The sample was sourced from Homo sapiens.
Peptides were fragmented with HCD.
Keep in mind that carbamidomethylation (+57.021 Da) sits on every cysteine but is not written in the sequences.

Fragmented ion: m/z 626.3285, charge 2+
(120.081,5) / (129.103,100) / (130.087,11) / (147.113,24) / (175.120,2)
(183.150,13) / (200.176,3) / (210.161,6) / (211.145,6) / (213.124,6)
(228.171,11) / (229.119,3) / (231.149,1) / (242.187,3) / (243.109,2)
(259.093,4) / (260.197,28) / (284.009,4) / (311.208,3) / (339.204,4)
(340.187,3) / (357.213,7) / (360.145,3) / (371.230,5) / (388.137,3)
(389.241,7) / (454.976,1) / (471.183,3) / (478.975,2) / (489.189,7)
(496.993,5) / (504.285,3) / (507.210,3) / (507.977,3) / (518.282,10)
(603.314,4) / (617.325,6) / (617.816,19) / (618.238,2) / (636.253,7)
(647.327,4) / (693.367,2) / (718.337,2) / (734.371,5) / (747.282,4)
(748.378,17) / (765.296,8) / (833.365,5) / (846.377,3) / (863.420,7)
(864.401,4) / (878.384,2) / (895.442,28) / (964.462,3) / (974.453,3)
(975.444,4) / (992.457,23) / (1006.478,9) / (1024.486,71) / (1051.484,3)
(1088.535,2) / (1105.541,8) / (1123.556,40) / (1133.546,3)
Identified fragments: y1 +K at 147.113, y2 +I at 260.197, y3 +E at 389.241, y4 +E at 518.282, y5 +E at 647.327, y6 +T at 748.378, y7 +F at 895.442, y8 +E at 1024.486, y9 +V at 1123.556, b2 +KV at 228.171, b3 +E at 357.213, b4 +F at 504.285, b6 +TE at 734.371, b7 +E at 863.420, b8 +E at 992.457, b9 +I at 1105.541, y1-H2O at 129.103, y1-NH3 at 130.087, y2-H2O at 242.187, y3-H2O at 371.230, y8-H2O at 1006.478, b2-H2O at 210.161, b2-NH3 at 211.145, b3-H2O at 339.204, b3-NH3 at 340.187, b8-H2O at 974.453, b8-NH3 at 975.444, a2 at 200.176, a8 at 964.462, prec-H2O(2+) at 617.325, prec-NH3(2+) at 617.816, internal VE at 229.119, internal EE at 259.093, internal EEE at 388.137, internal EFTE at 507.210, imm F at 120.081
Possible sequences:
#1 KVEFTEEEIK, 99%
Modifications: none; Calculated mass: 1250.6394 Da; Precursor mass error: +2.4 ppm; Cleavages seen: 9 of 9; From protein: Tryptophan 5-hydroxylase 1 (TPH1, P17752); Protein's organism: Homo sapiens; Order not fixed by the main ion series: none